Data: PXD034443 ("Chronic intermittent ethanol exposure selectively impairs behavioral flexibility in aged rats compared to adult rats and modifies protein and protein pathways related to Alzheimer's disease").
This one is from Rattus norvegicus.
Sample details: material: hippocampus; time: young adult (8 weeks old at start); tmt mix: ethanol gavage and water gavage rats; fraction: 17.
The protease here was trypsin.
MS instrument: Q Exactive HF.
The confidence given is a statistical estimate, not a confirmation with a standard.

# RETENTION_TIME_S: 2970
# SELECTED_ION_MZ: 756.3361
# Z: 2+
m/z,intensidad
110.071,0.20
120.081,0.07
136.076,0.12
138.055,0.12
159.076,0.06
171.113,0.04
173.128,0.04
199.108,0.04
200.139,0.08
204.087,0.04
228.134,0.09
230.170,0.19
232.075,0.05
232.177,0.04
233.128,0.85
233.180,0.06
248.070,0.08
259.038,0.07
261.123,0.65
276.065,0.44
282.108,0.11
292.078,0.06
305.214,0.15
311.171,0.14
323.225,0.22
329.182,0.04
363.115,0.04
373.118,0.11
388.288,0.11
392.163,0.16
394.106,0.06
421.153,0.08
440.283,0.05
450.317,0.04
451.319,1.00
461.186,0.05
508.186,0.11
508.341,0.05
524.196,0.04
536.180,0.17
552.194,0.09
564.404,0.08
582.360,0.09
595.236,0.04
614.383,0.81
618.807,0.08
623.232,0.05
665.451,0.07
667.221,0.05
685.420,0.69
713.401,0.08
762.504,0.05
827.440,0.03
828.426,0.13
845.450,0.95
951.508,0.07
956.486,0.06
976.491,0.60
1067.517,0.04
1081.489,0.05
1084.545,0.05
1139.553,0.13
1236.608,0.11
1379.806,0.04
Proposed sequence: DC(+57.02)PYMC(+57.02)AYK(+304.21) (0.99)
Mods: carbamidomethylation on C2, carbamidomethylation on C6 and a TMTpro tag on K9 | Explained intensity: 74% | Bonds covered: 7 of 8 | From protein: Phosphatidylinositol transfer protein alpha isoform (Pitpna, P16446) | Protein's organism: Rattus norvegicus | Precursor neutral mass: 1510.658 Da | Residues the ladder does not order: D1-C2
Assigned peaks:
136.076,imm Y
232.075,C(+57.02)A internal
233.128,PY-28 internal
248.070,a2
261.123,PY internal
276.065,b2
292.078,MC(+57.02) internal
305.214,cleaved tag
363.115,MC(+57.02)A internal
373.118,b3
392.163,PYM internal
421.153,C(+57.02)PY internal
451.319,y1
508.186,a4
536.180,b4
552.194,C(+57.02)PYM internal
614.383,y2
618.807,y7^2
623.232,PYMC(+57.02)A internal
667.221,b5
685.420,y3
827.440,y4-18
828.426,y4-17
845.450,y4
976.491,y5
1139.553,y6
1236.608,y7